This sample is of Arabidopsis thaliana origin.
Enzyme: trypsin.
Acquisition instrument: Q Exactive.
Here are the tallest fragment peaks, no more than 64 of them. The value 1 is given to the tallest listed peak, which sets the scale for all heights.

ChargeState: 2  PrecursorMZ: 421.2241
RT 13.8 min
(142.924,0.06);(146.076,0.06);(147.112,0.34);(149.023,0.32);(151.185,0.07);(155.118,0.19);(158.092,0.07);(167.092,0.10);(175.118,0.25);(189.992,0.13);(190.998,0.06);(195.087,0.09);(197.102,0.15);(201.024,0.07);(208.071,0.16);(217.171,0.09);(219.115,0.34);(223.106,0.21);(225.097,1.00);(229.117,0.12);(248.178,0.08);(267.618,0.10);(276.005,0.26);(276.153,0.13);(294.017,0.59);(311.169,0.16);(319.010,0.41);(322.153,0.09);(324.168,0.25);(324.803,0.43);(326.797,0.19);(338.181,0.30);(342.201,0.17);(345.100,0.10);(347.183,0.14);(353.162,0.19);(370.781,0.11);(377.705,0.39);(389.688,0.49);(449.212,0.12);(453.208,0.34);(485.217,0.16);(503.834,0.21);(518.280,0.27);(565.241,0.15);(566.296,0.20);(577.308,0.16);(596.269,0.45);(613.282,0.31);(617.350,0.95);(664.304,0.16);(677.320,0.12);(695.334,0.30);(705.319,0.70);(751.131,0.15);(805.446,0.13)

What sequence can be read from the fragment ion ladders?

The precursor's neutral mass is 840.434 Da, given m/z 421.2241 and charge 2+.

y series from the C-terminal end, starting value H2O + H+ (19.018):
y1 147.112: +128.094 = K
y2 276.153: +129.041 = E
y4 518.280: +242.127 = a gap consistent with E + L/I, or K + N
y5 617.350: +99.070 = V
How far from the last y ion to MH+? 224.09 = a gap consistent with H + S

The b series goes from the N-terminus, and its starting value is a proton (1.007):
b2 225.097: +224.090 = a gap consistent with H + S
b3 324.168: +99.071 = V
b4 453.208: +129.040 = E
b5 566.296: +113.088 = L/I
b6 695.334: +129.038 = E
Step from the last b ion to MH+ less water: 128.10 = K

Reading, N- to C-terminus: <gap 224.090>VELEK (unresolved stretches are given as masses). Read L as L or I.

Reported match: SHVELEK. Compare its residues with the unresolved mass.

224.090 = SH (calculated 224.091)
The whole peptide comes to 840.434 Da, against 840.434 measured.

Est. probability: 99%
Peak annotations:
  147.112 y1
  276.153 y2
  518.280 y4
  617.350 y5
  377.705 y6²⁺
  225.097 b2
  324.168 b3
  453.208 b4
  566.296 b5
  695.334 b6
  677.320 b6-H2O
  197.102 a2
  342.201 internal VEL